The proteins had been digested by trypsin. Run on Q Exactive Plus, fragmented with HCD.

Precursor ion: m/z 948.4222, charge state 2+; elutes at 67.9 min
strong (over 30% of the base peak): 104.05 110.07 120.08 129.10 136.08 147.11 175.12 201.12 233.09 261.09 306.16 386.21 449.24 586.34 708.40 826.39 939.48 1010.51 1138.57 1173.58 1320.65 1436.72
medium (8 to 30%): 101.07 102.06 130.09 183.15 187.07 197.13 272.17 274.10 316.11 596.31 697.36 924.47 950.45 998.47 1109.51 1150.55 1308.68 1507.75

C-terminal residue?
Lysine, written K.

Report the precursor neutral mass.
Result 1894.830 Da; calc: (m/z − 1.00728) × 2.

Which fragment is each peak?
* 147.11 = y1 +K
* 449.24 = y5
* 596.31 = y6 +F
* 697.36 = y7 +T
* 826.39 = y8 +E
* 939.48 = y9 +I
* 1010.51 = y10 +A
* 1173.58 = y11 +Y
* 1320.65 = y12 +F
* 261.09 = b2 +ME
* 129.10 = y1-H2O
* 130.09 = y1-NH3
* 233.09 = a2
* 187.07 = int. EG
* 316.11 = int. EEG
* 102.06 = E immonium
* 104.05 = M immonium
* 120.08 = F immonium
* 136.08 = Y immonium

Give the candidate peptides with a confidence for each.
MEEGEFYAIETFGSTGK (very strong)

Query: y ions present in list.
y1, y5, y6, y7, y8, y9, y10, y11 and y12.

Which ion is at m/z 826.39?
The ion observed at m/z 826.39 is y8. It represents the last 8 residues (ETFGSTGK), charge 1+.

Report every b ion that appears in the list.
b2.

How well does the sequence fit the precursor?
The error is +0.2 ppm relative to the theoretical m/z of 948.4220.